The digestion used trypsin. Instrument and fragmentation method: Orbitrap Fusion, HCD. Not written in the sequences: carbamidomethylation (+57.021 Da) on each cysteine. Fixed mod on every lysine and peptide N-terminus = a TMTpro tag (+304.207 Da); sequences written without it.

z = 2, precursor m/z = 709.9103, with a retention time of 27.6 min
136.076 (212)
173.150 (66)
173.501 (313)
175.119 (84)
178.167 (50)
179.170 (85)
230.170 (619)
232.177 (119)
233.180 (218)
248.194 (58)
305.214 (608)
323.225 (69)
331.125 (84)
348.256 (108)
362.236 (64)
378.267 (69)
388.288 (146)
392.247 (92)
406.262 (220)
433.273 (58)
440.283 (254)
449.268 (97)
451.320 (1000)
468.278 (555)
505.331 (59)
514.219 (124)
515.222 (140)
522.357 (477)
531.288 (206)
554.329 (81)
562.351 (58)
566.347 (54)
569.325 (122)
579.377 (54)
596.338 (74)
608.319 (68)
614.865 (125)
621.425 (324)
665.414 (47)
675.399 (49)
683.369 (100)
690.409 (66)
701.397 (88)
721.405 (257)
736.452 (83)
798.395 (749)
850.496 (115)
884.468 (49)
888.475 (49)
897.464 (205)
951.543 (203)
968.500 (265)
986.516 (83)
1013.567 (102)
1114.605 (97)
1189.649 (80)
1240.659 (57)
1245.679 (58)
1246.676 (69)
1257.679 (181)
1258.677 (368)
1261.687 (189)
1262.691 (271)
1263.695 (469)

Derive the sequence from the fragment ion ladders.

In neutral form, the 2+ precursor at m/z 709.9103 has a mass of 1417.806 Da.

From the C-terminus, the y series, with water plus one proton (19.018) as its origin:
y1 451.320: +432.302 = K(+304.21)
y2 522.357: +71.037 = A
y3 621.425: +99.068 = V
y4 736.452: +115.027 = D
y5 850.496: +114.044 = N
y6 951.543: +101.047 = T
Delta (MH+ - last y): 467.27 = Y with the terminal +304.21

The b series is read from the N-terminus and starts from a proton (1.007):
b1 468.278: +467.271 = Y with the terminal +304.21
b2 569.325: +101.047 = T
b3 683.369: +114.044 = N
b4 798.395: +115.026 = D
b5 897.464: +99.069 = V
b6 968.500: +71.036 = A
(MH+ - H2O) less the final b ion: 432.30 = K(+304.21)

The peptide comes out as YTNDVAK, calculated mass 1417.806 Da.

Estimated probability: 0.99
Ions assigned: 451.320 y(1), 798.395 b(4), 305.214 intact tag, 468.278 b(1), 522.357 y(2), 621.425 y(3), 968.500 b(6), 440.283 a(1), 136.076 immonium Y, 897.464 b(5), 951.543 y(6), 569.325 b(2), 850.496 y(5), 683.369 b(3), 701.397 precursor-NH3++, 331.125 int. TND, 736.452 y(4), 505.331 y(2)-NH3